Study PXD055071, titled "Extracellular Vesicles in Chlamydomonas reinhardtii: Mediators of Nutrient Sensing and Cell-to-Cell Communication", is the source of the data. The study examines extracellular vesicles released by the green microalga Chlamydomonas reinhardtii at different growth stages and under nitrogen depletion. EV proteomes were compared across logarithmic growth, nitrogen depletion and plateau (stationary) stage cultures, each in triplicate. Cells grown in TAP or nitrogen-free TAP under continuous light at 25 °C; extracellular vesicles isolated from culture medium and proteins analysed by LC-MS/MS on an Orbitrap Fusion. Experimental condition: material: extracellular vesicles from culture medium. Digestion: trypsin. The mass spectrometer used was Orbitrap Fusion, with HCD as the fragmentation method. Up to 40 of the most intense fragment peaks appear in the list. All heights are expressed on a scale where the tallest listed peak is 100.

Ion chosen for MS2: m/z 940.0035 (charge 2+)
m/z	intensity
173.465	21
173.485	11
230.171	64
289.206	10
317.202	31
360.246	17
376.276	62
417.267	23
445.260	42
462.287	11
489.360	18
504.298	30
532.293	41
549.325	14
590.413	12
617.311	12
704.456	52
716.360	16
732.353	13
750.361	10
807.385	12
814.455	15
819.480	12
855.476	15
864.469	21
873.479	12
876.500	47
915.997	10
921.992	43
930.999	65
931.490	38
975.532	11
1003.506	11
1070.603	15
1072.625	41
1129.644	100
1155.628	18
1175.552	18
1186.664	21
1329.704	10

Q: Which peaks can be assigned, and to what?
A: {"y1": 376.276, "y2": 489.360, "y3": 590.413, "y4": 704.456, "y5": 819.480, "y6": 876.500, "y8": 1072.625, "y9": 1129.644, "b1": 317.202, "b2": 445.260, "b3": 532.293, "b4": 750.361, "b5": 807.385, "b7": 1003.506, "b9": 1175.552, "y10-18": 1329.704, "b4-18": 732.353, "a1": 289.206, "a2": 417.267, "a3": 504.298, "precursor-18^2+": 930.999, "precursor-17^2+": 931.490, "tag ion": 230.171}

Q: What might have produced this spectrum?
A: [TMT6plex]-SQSW[Dioxidation]GPVGDNTLK[TMT6plex]
Est. probability: 90%
Alternative assignments: n/a

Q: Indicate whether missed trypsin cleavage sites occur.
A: Count: 0.

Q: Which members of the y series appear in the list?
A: y1, y2, y3, y4, y5, y6, y8 and y9.